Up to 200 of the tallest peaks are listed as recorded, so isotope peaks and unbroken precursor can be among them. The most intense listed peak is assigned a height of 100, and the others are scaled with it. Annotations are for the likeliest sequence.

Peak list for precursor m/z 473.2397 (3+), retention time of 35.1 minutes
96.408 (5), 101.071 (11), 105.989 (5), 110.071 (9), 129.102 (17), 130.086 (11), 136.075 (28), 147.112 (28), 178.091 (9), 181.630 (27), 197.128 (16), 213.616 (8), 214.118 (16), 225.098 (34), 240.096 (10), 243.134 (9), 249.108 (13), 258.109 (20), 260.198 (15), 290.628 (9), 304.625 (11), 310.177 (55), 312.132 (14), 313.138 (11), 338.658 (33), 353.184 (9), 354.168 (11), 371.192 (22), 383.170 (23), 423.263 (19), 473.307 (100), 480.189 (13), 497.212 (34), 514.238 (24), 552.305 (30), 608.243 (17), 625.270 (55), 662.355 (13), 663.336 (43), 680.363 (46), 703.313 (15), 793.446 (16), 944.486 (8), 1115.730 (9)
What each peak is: 101.071 -> Imm-Q | 110.071 -> Imm-H | 129.102 -> y1-H2O | 130.086 -> y1-NH3 | 136.075 -> Imm-Y | 147.112 -> y1 | 225.098 -> b2 | 240.096 -> internal QE-H2O | 243.134 -> internal EI | 249.108 -> b5^2+ | 258.109 -> internal QE | 304.625 -> b6-NH3^2+ | 310.177 -> y2 | 312.132 -> b3 | 353.184 -> internal LQE-H2O | 371.192 -> internal LQE | 383.170 -> b4 | 423.263 -> y3 | 480.189 -> b5-NH3 | 497.212 -> b5 | 552.305 -> y4 | 608.243 -> b6-NH3 | 625.270 -> b6 | 662.355 -> y5-H2O | 663.336 -> y5-NH3 | 680.363 -> y5 | 793.446 -> y6
Matches:
- SHSANQLQEIYK, probability 99%
Modifications: none | Monoisotopic mass: 1416.6997 Da | Error: -1.7 ppm | Explained intensity: 66% | Backbone bonds with an ion: 10 of 11 | Order taken from the database: S1-H2

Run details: Organism: Arabidopsis thaliana. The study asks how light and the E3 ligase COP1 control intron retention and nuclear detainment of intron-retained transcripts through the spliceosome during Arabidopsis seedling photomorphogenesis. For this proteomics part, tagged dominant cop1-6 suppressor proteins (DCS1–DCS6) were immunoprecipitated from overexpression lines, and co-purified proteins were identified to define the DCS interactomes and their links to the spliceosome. Sample conditions: genotype: DCS2 overexpression (YFP tag); treatment: immunoprecipitation bait DCS2 (YFP tag). The proteins had been digested by trypsin. Acquired on Orbitrap Fusion with HCD.